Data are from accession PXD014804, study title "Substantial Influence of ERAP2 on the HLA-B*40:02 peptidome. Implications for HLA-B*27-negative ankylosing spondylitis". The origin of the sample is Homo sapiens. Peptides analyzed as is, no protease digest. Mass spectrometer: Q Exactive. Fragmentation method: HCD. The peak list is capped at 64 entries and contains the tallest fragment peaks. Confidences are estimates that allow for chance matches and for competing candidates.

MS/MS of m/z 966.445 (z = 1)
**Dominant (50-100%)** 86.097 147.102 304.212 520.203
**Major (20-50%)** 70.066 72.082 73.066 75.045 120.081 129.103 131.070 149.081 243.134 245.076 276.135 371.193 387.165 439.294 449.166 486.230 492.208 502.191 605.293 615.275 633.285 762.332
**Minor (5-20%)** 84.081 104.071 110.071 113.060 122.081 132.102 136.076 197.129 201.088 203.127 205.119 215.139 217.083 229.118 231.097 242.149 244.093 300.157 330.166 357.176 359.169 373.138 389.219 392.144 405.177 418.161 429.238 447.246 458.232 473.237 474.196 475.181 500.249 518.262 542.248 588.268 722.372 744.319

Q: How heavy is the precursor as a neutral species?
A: The expression (m/z − 1.00728) × 1 evaluates to 965.438 Da.

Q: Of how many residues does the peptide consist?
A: 9 residues long.

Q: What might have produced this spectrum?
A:
  DEFGALESV, probability 99%

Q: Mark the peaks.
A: {"imm V": 72.082, "imm L/I": 86.097, "imm F": 120.081, "y2": 205.119, "a2": 217.083, "internal GAL": 242.149, "b2": 245.076, "internal FGA": 276.135, "internal LES": 330.166, "internal GALE": 371.193, "internal FGAL": 389.219, "b3": 392.144, "internal EFGA": 405.177, "y4-H2O": 429.238, "y4": 447.246, "b4": 449.166, "a5": 492.208, "b5-H2O": 502.191, "b5": 520.203, "a6": 605.293, "b6-H2O": 615.275, "b6": 633.285, "y7": 722.372, "b7-H2O": 744.319, "b7": 762.332}

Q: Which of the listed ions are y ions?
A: y2, y4 and y7.

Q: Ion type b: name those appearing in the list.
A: b2, b3, b4, b5, b6 and b7.

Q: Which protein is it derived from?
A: Glycine cleavage system H protein, mitochondrial (GCSH, P23434), residues 98 to 106.